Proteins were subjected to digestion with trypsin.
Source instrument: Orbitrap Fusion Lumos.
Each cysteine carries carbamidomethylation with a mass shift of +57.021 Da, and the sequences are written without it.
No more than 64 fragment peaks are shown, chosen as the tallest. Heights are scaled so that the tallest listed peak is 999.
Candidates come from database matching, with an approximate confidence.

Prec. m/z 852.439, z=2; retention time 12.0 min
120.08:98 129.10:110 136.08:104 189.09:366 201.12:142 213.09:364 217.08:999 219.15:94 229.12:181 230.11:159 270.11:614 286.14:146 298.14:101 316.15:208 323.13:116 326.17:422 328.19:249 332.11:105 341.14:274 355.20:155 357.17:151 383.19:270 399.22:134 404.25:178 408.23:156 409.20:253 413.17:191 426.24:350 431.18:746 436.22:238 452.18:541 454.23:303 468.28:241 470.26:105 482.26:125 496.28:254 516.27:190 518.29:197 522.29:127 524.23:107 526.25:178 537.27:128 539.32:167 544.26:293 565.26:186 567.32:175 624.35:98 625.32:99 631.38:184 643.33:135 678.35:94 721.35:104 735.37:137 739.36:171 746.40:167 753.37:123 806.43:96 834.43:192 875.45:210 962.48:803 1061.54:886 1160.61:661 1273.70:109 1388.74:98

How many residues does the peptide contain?
Residue count: 16.

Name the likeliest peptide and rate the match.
{"SEVDIVVSEDLNGTVK": "very strong"}

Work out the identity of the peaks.
y4+ 404.25, y5+ 518.29, y6+ 631.38, y7+ 746.40, y8+ 875.45, y9+ 962.48, y10+ 1061.54, y11+ 1160.61, y12+ 1273.70, b2+ 217.08, b3+ 316.15, b4+ 431.18, b5+ 544.26, b6+ 643.33, y1-H2O+ 129.10, b3-H2O+ 298.14, b4-H2O+ 413.17, b5-H2O+ 526.25, b6-H2O+ 625.32, a2+ 189.09, a5+ 516.27, int(TV) 201.12, int(EV) 229.12, int(VDI) 328.19, int(SED) 332.11

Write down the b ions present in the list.
b2, b3, b4, b5 and b6.

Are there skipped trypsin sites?
The peptide contains none.